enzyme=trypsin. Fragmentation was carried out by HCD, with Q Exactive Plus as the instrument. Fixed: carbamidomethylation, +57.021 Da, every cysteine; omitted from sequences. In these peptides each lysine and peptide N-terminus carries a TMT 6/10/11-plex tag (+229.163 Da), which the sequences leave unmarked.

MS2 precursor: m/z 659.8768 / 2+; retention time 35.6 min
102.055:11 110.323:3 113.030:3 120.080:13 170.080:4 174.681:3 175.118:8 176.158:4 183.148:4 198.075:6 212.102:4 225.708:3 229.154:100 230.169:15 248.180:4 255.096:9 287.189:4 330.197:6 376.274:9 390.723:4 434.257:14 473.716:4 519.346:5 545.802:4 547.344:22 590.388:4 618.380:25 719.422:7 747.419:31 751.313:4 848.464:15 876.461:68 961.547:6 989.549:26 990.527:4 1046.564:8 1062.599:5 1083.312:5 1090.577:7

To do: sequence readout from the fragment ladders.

The precursor, m/z 659.8768 with charge state 2+, has neutral mass 1317.739 Da.

b ions: N-terminus first, starting mass one proton (1.007):
b1 287.189: +286.182 = G with the terminal +229.16
b2 434.257: +147.068 = F
b3 547.344: +113.087 = L/I
b4 618.380: +71.036 = A
b5 747.419: +129.039 = E
b6 876.461: +129.042 = E
b7 989.549: +113.088 = L/I
b8 1090.577: +101.028 = T
From: last b ion; to: whole peptide (MH+ - H2O); difference: 210.16 = residues not identified by this step

The steps fix GFLAEELT<210.16>, where a mass stands for residues that they leave open. Each L may be isoleucine.

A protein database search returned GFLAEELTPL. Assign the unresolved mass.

Gap 210.16 -> PL (210.137)
The peptide's calculated mass is 1317.738 Da.

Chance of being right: 99%
Ions assigned:
  102.055 immonium E
  120.080 immonium F
  229.154 y2+
  230.169 cleaved tag
  287.189 b1+
  330.197 y3+
  434.257 b2+
  519.346 a3+
  547.344 b3+
  618.380 b4+
  719.422 a5+
  747.419 b5+
  848.464 a6+
  876.461 b6+
  961.547 a7+
  989.549 b7+
  1062.599 a8+
  1090.577 b8+